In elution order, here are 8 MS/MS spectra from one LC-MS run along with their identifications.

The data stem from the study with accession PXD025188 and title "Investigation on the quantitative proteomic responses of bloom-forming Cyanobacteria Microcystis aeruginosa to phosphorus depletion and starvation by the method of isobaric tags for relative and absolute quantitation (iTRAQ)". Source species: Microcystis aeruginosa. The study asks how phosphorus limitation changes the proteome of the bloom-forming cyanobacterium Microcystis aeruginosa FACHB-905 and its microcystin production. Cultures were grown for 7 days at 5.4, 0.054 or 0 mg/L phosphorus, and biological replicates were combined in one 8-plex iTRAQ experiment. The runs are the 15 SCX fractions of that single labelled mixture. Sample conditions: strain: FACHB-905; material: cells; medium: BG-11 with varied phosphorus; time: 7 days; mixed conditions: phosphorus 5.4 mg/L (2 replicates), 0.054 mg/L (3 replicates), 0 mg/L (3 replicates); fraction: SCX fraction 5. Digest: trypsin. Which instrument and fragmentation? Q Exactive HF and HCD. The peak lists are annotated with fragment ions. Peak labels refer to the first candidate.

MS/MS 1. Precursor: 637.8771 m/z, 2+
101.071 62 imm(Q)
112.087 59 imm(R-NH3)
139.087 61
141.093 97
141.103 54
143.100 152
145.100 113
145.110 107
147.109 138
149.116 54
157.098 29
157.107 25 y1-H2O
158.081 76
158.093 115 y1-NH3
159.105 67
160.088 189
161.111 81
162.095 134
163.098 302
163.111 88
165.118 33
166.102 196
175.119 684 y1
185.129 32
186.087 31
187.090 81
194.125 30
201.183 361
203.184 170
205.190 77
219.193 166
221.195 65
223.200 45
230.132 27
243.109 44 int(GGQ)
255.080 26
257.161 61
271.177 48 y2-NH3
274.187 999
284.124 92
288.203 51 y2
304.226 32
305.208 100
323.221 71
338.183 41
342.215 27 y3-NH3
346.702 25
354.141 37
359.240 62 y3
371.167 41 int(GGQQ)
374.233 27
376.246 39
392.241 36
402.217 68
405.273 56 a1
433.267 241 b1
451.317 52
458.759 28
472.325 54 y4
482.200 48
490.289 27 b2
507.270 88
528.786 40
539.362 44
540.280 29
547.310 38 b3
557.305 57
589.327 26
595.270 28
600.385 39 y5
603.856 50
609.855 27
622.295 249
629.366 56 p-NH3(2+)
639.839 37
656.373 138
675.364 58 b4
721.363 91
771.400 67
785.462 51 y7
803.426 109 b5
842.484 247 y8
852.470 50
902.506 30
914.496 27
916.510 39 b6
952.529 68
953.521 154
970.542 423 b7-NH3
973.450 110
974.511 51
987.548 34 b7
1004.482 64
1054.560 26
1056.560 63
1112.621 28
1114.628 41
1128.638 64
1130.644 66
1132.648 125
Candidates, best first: {"[+304.2054]-QGGQQLALR": "firm"}
Bonds covered: 8 of 8
From protein: Rho termination factor-like N-terminal domain-containing protein (MAE_06000, B0JPB1)

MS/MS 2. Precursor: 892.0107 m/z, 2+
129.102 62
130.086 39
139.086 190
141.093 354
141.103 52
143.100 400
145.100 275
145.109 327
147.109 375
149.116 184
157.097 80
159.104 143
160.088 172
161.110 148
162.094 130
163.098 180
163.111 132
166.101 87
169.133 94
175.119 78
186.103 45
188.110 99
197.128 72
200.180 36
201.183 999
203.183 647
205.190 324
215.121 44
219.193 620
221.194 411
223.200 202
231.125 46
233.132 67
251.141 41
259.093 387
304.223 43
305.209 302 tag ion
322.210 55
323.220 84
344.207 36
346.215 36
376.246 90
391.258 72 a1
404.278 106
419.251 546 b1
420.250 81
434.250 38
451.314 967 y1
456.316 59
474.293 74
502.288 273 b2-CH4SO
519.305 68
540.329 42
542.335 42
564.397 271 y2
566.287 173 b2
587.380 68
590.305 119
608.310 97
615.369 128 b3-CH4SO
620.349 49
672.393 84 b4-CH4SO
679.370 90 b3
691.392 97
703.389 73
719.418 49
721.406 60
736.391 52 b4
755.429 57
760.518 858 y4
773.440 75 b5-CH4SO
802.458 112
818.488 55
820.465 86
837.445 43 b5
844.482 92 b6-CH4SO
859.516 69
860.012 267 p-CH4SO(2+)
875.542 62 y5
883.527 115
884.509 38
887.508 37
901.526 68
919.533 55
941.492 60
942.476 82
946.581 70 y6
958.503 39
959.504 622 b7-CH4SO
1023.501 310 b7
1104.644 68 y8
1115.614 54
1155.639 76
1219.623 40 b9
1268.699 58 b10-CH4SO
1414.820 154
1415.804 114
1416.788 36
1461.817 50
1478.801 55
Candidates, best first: {"[+304.2054]-NM[+15.9949]LGTADPVLK[+304.2054]": "firm"}
Bonds covered: 9 of 10
From protein: Hydrogenase subunit of the bidirectional hydrogenase (hoxY, B0JIQ8)

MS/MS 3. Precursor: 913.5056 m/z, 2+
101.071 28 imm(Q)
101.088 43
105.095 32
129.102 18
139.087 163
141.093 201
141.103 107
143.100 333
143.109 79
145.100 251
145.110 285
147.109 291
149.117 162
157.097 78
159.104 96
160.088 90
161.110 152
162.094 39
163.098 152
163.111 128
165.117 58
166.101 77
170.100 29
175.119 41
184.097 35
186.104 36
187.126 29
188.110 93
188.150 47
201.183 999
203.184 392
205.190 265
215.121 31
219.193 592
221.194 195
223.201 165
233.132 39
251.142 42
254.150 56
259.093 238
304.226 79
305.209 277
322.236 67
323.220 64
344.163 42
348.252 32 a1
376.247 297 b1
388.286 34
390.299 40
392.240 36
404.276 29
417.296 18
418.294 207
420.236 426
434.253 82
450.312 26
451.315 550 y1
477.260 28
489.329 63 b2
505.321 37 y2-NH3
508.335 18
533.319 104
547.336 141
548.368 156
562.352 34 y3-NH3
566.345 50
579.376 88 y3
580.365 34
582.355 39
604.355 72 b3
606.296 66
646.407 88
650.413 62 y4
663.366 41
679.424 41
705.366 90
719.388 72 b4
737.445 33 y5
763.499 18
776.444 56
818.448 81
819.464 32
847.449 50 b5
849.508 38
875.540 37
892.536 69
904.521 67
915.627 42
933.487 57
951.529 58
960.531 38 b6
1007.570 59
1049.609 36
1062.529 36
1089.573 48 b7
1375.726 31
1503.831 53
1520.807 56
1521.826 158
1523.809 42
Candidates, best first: {"[+304.2054]-ALDDQLESAGAK[+304.2054]": "good"}
Bonds covered: 10 of 11
From protein: VWFA domain-containing protein (MAE_06250, B0JPD6)

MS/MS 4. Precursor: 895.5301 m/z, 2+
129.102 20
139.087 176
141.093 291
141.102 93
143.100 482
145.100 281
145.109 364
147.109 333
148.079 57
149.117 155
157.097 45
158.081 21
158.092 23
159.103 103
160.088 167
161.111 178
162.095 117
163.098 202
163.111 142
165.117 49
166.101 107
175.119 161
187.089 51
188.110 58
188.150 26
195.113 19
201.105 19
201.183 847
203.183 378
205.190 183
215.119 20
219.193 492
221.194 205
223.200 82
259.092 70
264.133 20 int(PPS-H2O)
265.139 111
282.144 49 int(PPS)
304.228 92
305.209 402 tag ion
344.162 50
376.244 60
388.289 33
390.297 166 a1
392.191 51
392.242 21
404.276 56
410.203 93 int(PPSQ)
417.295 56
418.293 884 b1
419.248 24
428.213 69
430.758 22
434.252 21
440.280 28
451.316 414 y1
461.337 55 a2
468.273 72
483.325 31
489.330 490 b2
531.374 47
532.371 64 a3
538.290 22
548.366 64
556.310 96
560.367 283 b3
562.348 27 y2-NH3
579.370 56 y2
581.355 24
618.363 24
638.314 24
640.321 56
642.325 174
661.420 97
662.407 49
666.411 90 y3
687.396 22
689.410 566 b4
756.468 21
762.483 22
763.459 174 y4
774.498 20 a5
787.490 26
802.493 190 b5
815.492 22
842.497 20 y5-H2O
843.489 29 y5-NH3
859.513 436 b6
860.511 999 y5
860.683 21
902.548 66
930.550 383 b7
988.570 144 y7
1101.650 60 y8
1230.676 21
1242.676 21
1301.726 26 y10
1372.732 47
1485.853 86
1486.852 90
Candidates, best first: {"[+304.2054]-LAAEIGAPPSQK[+304.2054]": "firm"}
Bonds covered: 11 of 11
From protein: Beta-carotene ketolase (crtO, B0JJ20)

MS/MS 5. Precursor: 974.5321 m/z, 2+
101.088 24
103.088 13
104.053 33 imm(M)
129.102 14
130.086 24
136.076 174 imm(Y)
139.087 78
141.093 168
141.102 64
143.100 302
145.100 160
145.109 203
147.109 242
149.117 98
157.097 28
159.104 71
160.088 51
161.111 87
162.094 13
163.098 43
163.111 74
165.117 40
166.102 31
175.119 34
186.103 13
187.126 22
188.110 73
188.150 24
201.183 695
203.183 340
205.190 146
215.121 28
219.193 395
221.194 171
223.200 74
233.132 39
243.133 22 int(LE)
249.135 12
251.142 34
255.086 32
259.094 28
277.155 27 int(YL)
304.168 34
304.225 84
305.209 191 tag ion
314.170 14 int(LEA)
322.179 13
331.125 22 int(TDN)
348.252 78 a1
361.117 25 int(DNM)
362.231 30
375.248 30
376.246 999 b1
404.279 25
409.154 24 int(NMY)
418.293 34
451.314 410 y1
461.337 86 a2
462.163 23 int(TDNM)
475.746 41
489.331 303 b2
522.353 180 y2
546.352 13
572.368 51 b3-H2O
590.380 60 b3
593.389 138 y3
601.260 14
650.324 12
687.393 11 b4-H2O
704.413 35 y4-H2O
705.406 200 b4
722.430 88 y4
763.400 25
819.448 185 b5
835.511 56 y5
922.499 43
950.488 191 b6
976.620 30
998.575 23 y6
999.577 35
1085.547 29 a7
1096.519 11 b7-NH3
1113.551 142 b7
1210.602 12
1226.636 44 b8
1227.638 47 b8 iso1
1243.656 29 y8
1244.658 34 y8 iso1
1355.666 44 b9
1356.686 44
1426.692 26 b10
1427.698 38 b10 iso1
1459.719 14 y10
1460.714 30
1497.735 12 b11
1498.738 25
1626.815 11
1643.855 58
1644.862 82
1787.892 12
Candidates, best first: {"[+304.2054]-AITDNMYLEAAK[+304.2054]": "firm"}
Bonds covered: 11 of 11
From protein: Malic enzyme (MAE_07860, B0JQE9)

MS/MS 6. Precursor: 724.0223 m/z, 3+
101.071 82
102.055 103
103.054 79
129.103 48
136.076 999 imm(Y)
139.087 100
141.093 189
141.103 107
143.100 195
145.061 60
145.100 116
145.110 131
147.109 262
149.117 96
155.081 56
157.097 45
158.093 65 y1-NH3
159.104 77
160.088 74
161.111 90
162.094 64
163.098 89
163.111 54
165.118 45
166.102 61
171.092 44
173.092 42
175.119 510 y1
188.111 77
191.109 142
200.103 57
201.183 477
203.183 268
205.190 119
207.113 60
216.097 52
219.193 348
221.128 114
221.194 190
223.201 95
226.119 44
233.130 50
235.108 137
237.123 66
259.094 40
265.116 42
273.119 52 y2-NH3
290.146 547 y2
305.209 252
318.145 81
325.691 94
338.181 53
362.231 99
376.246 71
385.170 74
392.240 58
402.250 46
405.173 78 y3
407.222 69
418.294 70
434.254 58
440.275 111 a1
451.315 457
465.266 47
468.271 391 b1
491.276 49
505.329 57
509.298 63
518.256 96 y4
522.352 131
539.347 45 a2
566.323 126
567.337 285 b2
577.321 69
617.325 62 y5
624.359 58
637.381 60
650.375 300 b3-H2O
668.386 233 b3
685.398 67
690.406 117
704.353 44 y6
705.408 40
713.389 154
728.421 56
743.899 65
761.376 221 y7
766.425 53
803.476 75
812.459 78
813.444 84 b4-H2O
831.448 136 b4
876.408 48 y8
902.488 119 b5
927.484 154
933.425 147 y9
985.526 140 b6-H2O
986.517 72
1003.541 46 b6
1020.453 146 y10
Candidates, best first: {"[+304.2054]-YVTYATFSGDGSVLDDR": "firm"}
Bonds covered: 16 of 16
From protein: Phycocyanin beta subunit (cpcB1, B0JHB5)

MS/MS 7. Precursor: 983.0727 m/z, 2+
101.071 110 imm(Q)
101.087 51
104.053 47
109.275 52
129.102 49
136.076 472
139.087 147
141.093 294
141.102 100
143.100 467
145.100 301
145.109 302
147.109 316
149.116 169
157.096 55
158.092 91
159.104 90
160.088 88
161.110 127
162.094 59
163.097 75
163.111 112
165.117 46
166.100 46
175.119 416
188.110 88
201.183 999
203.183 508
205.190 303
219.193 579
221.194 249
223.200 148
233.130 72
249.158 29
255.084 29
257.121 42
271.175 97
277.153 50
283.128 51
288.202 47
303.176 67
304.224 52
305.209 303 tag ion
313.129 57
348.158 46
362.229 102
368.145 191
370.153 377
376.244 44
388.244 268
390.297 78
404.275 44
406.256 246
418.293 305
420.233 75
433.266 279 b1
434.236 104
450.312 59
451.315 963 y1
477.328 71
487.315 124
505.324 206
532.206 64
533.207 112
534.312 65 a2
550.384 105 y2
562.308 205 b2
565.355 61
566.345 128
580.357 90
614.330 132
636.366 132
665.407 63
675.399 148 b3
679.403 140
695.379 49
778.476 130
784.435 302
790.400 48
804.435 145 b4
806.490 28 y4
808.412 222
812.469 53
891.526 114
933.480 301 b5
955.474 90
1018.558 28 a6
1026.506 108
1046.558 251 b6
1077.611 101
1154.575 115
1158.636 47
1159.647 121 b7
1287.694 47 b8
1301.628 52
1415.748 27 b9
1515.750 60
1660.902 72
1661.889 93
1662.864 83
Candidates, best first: {"[+304.2054]-QELEELIQQVK[+304.2054]": "firm"}
Bonds covered: 10 of 10
From protein: Aldehyde-alcohol dehydrogenase (MAE_49340, B0JW13)

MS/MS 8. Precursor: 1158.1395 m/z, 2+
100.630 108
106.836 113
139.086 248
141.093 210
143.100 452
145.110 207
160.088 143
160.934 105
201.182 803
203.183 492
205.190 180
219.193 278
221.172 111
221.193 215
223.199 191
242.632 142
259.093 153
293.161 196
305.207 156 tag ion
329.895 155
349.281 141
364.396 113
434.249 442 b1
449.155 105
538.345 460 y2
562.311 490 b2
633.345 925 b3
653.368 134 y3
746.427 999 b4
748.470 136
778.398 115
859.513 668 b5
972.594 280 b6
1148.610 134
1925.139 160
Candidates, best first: {"[+304.2054]-EQALILWFEEVDSK[+304.2054]": "firm"}
Bonds covered: 8 of 13
From protein: Phosphoenolpyruvate synthase (MAE_02620, B0JM67)